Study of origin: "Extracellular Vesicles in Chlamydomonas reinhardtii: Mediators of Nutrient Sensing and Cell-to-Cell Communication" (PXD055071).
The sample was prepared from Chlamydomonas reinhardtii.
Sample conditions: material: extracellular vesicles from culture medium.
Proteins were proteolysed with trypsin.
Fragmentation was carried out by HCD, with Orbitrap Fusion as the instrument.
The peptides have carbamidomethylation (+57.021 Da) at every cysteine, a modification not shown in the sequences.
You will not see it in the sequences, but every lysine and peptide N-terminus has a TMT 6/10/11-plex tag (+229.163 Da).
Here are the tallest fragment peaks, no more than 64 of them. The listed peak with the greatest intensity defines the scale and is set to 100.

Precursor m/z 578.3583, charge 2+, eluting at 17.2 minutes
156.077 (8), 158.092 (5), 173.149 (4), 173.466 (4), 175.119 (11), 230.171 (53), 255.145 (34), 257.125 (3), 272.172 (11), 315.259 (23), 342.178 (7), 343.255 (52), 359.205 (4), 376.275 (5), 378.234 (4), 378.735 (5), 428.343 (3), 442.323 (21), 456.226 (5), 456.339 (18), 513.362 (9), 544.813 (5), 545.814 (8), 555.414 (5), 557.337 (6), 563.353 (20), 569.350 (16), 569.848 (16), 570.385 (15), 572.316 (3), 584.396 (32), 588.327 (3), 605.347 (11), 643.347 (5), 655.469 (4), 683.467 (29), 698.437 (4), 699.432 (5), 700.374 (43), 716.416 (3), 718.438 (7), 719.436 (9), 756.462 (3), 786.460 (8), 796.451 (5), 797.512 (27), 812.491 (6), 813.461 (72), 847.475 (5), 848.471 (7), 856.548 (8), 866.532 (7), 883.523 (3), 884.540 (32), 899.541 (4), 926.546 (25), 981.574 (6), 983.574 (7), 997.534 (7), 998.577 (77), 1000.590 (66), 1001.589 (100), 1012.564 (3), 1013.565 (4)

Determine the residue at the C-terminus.
R (arginine).

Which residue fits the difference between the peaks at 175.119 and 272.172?
Subtraction gives 97.053, which matches the residue mass of proline (P) (97.053).

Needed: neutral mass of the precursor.
1154.702 Da, the result of (m/z minus 1.00728) times 2.

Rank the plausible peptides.
LIGAVNSPR [0.99]

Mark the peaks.
m/z 175.119: y1
m/z 272.172: y2
m/z 359.205: y3
m/z 572.316: y5
m/z 643.347: y6
m/z 700.374: y7
m/z 813.461: y8
m/z 343.255: b1
m/z 456.339: b2
m/z 513.362: b3
m/z 584.396: b4
m/z 683.467: b5
m/z 797.512: b6
m/z 884.540: b7
m/z 158.092: y1-NH3
m/z 255.145: y2-NH3
m/z 342.178: y3-NH3
m/z 866.532: b7-H2O
m/z 315.259: a1
m/z 428.343: a2
m/z 655.469: a5
m/z 856.548: a7
m/z 569.350: p-H2O++
m/z 569.848: p-NH3++
m/z 230.171: tag ion

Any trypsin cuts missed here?
None were missed.

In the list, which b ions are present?
b1, b2, b3, b4, b5, b6 and b7.

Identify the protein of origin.
SSD domain-containing protein (CHLRE_12g496350v5, A0A2K3D3I8), residues 199 to 207.